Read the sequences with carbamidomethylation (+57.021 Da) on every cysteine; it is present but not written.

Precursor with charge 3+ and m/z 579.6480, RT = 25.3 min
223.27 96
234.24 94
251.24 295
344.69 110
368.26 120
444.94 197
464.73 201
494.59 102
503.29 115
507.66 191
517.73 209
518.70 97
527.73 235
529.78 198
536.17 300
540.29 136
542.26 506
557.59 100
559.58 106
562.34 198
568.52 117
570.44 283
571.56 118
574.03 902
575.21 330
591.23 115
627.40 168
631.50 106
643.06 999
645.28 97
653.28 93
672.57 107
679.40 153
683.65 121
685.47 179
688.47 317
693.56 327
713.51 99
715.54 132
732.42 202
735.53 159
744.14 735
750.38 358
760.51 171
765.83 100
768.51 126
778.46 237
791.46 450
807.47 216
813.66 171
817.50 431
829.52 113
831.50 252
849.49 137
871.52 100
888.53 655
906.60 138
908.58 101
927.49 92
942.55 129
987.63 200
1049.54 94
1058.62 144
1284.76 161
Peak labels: none
First choice: unidentified

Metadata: Experimental condition: run type: fraction series; organism: Candidatus Nanohaloarchaeum antarcticus with Halorubrum lacusprofundi (enrichment co-culture); material: cells (whole cell protein extract); extract: SDS-PAGE gel slice, in-gel trypsin digest; fraction: gel slice 52-95 kDa. The protease used was trypsin. Measured on Orbitrap Fusion Lumos. Fragment tolerance: 0.5 m/z.